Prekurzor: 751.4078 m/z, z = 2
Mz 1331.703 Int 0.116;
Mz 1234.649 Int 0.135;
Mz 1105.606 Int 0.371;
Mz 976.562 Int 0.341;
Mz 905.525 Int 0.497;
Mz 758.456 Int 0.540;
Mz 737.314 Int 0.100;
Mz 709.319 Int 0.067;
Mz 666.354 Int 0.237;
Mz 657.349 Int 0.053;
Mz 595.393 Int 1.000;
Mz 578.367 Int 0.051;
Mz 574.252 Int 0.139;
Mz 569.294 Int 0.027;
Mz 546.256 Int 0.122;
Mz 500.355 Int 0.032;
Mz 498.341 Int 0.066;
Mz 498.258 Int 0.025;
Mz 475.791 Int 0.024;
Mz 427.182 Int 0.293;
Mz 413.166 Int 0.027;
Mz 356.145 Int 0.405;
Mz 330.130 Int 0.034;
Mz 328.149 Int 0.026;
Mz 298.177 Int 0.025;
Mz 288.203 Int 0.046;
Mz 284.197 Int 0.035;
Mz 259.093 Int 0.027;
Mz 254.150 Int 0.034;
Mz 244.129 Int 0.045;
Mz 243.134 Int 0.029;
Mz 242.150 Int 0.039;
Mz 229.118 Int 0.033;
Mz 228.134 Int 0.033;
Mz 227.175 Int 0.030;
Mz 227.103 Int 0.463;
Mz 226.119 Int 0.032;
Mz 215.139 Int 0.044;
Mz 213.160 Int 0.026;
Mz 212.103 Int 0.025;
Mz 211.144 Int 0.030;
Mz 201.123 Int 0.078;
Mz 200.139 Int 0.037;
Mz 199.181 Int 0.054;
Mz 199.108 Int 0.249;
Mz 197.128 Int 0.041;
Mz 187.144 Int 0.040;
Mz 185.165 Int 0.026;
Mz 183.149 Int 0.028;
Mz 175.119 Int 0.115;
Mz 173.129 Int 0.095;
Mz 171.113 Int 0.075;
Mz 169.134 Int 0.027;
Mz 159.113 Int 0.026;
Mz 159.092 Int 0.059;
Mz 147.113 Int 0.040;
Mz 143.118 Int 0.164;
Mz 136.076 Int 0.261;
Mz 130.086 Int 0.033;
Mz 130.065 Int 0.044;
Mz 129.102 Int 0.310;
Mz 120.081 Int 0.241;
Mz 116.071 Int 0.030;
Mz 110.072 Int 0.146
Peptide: GIPEEAFYPPIIR, probability 0.99
PTMs: none; Elemental formula: C72H108N16O19; Calculated mass: 1500.7977 Da; Error: +2.3 ppm; Explained intensity: 78%; Bonds covered: 10 of 12; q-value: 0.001; Cleavage: one end was not made by the enzyme; Order not fixed by the main ion series: G1-I2, P10-I11
Peaks accounted for: immonium F at 120.081; immonium Y at 136.076; a2 at 143.118; b2 at 171.113; y1 at 175.119; IP-28 internal at 183.149; PE-28 internal at 199.108; II-28 internal at 199.181; IP internal at 211.144; PE internal at 227.103; II internal at 227.175; EE internal at 259.093; y2 at 288.203; EEA internal at 330.130; PEE internal at 356.145; PEEA internal at 427.182; y4 at 498.341; PEEAF internal at 574.252; y5-17 at 578.367; y5 at 595.393; y11-18^2+ at 657.349; y11^2+ at 666.354; PEEAFY internal at 737.314; y6 at 758.456; y7 at 905.525; y8 at 976.562; y9 at 1105.606; y10 at 1234.649; y11 at 1331.703

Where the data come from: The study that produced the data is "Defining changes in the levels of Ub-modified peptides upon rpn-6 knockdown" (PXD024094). This sample is of Caenorhabditis elegans origin. The sample: material: whole worms; genotype: wild type; time: day 5 of adulthood; extract: diGly (K-ε-GG) peptide enrichment; treatment: vector RNAi (control). Peptides were generated by digestion with trypsin. Run on Q Exactive HF, fragmented with HCD.